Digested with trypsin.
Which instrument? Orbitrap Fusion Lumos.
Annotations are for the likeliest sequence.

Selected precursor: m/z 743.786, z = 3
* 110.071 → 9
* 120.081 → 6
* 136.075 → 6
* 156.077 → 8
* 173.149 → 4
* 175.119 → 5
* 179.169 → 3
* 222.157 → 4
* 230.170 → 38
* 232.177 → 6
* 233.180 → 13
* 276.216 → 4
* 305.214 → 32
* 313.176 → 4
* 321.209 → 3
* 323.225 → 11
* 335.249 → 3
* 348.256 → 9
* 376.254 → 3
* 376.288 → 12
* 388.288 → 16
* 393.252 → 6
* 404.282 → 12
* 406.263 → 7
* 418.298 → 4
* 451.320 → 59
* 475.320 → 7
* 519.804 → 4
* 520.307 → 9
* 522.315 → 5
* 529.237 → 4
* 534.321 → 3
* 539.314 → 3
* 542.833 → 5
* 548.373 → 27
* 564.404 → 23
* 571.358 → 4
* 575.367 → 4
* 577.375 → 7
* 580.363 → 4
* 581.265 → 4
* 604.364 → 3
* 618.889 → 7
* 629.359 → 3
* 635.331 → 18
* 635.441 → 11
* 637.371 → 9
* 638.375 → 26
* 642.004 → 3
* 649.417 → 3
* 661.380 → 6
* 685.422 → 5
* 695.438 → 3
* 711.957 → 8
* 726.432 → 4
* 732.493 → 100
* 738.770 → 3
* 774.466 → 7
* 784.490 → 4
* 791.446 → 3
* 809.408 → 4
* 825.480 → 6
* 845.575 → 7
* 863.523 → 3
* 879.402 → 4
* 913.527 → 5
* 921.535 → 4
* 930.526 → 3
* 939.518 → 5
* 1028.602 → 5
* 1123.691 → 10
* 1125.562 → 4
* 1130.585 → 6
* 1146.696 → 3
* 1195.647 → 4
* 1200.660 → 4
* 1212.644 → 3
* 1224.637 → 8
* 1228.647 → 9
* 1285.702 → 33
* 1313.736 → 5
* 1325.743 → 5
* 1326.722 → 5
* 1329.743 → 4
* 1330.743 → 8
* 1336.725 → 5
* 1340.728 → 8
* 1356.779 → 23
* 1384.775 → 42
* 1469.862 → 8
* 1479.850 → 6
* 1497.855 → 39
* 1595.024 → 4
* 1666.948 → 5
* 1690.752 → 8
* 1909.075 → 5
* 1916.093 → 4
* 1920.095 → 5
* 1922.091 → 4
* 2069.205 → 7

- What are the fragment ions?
  y1 +K(+304.21) = 451.320 | y2 +L = 564.404 | y3 +A = 635.441 | y4 +P = 732.493 | y5 +I = 845.575 | y8 +K(+304.21)W(+31.99)V = 1595.024 | b1 +(+304.21)-T = 406.263 | b2 +N = 520.307 | b3 +D = 635.331 | b4^2 +K(+304.21) = 534.321 | b5 +W(+31.99) = 1285.702 | b6 +V = 1384.775 | b7 +I = 1497.855 | b7-H2O = 1479.850 | a6 = 1356.779 | a7 = 1469.862 | whole tag = 305.214

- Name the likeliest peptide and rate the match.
  (+304.21)-TNDK(+304.21)W(+31.99)VIPALK(+304.21), probability 90%